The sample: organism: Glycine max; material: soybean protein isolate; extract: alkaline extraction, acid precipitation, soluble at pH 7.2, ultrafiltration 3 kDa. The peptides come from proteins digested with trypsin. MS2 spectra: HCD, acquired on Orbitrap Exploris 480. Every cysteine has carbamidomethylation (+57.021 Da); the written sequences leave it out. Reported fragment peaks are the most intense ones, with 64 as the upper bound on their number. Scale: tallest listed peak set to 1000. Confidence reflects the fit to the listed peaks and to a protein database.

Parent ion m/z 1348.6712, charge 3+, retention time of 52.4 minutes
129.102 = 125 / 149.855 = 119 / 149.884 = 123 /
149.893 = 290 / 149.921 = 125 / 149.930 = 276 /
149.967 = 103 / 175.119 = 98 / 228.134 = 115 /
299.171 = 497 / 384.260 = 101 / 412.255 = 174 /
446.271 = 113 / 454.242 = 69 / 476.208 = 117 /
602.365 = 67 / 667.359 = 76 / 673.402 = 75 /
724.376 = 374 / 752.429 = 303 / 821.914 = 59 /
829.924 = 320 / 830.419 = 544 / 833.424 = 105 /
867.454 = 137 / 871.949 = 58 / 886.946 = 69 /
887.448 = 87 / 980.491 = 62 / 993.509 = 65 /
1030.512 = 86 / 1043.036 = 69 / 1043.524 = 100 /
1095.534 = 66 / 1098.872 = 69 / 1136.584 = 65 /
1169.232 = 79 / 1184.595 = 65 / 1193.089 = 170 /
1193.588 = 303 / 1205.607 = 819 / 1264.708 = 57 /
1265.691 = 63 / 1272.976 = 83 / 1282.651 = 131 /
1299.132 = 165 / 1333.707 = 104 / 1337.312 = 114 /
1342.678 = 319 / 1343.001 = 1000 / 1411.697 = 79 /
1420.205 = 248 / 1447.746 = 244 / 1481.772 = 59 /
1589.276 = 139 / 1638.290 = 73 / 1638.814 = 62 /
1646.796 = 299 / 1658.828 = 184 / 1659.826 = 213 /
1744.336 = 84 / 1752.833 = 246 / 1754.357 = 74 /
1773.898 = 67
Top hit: LNALKPDN[Deamidated]RIESEGGFIETWNPNNKPFQCAGVALSR
Match probability: 0.98
Calculated mass: 4042.9959 Da; Matched intensity: 76%; Measured neutral mass: 4042.992 Da; Order not shown by the fragments: L1-N2, P6-D7, R9-E11, S12-E13, G14-F16, I17-E18, P22-N23, P26-Q28, G31-V32, A33-S35
Fragment annotation: 175.119 = y1; 228.134 = b2; 299.171 = b3; 384.260 = a4; 412.255 = b4; 446.271 = y4; 454.242 = PNNK internal; 602.365 = y6; 667.359 = y12++; 673.402 = y7; 724.376 = y13++; 752.429 = b7; 829.924 = y15++; 830.419 = y15++ 13C; 833.424 = y8; 867.454 = b8; 871.949 = b16++; 886.946 = y16++; 887.448 = y16++ 13C; 1030.512 = y18++; 1043.524 = b19++; 1184.595 = b21-H2O++; 1193.588 = b21++; 1205.607 = y11; 1265.691 = b11; 1299.132 = b23++; 1333.707 = y12; 1342.678 = precursor-H2O+++; 1343.001 = precursor-NH3+++; 1411.697 = b25-NH3++; 1420.205 = b25++; 1447.746 = y13; 1481.772 = b13; 1589.276 = y28++; 1638.290 = y29-NH3++; 1646.796 = y29++; 1658.828 = y15; 1659.826 = y15 13C; 1744.336 = y31-NH3++; 1752.833 = y31++